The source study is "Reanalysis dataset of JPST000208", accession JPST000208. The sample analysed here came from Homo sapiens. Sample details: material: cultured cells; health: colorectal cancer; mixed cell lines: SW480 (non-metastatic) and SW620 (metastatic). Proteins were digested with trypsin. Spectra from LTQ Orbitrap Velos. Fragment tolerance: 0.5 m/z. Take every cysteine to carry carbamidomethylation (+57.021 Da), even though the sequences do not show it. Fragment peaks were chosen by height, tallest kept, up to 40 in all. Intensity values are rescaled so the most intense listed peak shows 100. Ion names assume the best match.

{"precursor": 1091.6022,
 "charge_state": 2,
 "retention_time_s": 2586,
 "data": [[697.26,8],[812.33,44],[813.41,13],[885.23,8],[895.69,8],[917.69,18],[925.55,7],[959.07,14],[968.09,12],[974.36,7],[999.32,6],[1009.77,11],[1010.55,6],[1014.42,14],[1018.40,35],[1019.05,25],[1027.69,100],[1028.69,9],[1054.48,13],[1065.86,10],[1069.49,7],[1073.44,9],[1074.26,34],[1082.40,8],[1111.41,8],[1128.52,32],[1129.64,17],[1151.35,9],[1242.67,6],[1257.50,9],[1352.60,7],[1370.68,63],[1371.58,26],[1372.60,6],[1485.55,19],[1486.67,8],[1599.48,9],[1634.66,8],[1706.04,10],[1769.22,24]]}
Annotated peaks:
697.26  b7
812.33  b8
813.41  b8 M+1
885.23  y16++
917.69  b17++ or y8
925.55  b9
968.09  b18++
999.32  y18++
1014.42  y9
1018.40  b19++ or y19-H2O++
1027.69  y19++
1054.48  b10
1082.40  prec-H2O++
1111.41  y10-NH3
1128.52  y10
1129.64  y10 M+1
1151.35  b11-NH3
1257.50  y11
1352.60  y12-H2O
1370.68  y12
1371.58  y12 M+1
1485.55  y13
1486.67  y13 M+1
1634.66  b15
1706.04  b16
Interpretation: KGVEGLIDIENPNRVAQTTK [confident, 99%]
Mods: none
Formula: C93H160N28O32
Precursor error: +6.6 ppm
Intensity explained: 73%
Bonds covered: 11 of 19
Protein match: 28 kDa heat- and acid-stable phosphoprotein (PDAP1, Q13442)
Position in protein: 75-94
Organism: Homo sapiens
Order not fixed by the main ion series: V3-E4, G5-I7, P12-V15, Q17-T18, T19-K20